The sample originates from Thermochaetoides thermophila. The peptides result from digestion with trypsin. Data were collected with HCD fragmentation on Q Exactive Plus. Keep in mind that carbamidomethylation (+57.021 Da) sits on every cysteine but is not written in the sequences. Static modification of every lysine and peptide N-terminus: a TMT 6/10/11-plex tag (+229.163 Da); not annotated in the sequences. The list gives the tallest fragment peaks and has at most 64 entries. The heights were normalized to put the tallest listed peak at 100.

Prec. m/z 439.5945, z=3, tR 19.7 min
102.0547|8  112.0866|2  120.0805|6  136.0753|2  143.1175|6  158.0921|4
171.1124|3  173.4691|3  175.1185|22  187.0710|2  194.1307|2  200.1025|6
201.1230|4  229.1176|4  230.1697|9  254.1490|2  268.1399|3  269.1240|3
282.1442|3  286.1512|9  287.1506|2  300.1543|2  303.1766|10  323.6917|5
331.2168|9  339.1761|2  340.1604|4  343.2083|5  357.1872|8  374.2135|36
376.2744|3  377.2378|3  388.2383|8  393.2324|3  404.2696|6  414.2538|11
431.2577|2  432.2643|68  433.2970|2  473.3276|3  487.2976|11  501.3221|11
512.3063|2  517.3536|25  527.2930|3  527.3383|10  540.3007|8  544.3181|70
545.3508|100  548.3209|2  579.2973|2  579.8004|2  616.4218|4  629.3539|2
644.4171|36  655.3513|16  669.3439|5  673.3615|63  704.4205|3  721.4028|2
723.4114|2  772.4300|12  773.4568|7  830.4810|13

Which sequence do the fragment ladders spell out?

The precursor, m/z 439.5945 with charge state 3+, has neutral mass 1315.762 Da.

From a start of water plus a proton (19.018), the y ions read from the C-terminal end:
y1 175.1185: +156.1007 = R
y2 303.1766: +128.0581 = Q
y3 374.2135: +71.0369 = A
y4 487.2976: +113.0841 = L/I
y5 544.3181: +57.0205 = G
y6 673.3615: +129.0434 = E
y7 772.4300: +99.0685 = V
Beyond the last y ion, up to the whole peptide (MH+): 544.34 = a gap of unknown composition

b series | from N-terminus | start H+ (1.007):
b1 331.2168: +330.2095 = T with the terminal +229.16
b2 432.2643: +101.0475 = T
b3 545.3508: +113.0865 = L/I
b4 644.4171: +99.0663 = V
b5 773.4568: +129.0397 = E
b6 830.4810: +57.0242 = G

The sequence assigned to this spectrum is TTIVEGLAQR, and its computed mass is 1315.766 Da. Note that the steps do not separate L from I.

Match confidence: 99%
Fragment assignments:
E immonium	102.0547
R-NH3 immonium	112.0866
GL-CO internal	143.1175
y1-NH3	158.0921
GL internal	171.1124
y1	175.1185
EG internal	187.0710
AQ internal	200.1025
VE-CO internal	201.1230
VE internal	229.1176
whole tag	230.1697
EGL-H2O internal	282.1442
y2-NH3	286.1512
EGL internal	300.1543
y2	303.1766
b1	331.2168
y3-NH3	357.1872
y3	374.2135
a2	404.2696
b2-H2O	414.2538
b2	432.2643
y4	487.2976
a3	517.3536
y5-NH3	527.2930
b3-H2O	527.3383
y5	544.3181
b3	545.3508
a4	616.4218
b4	644.4171
y6-H2O	655.3513
y6	673.3615
y7	772.4300
b5	773.4568
b6	830.4810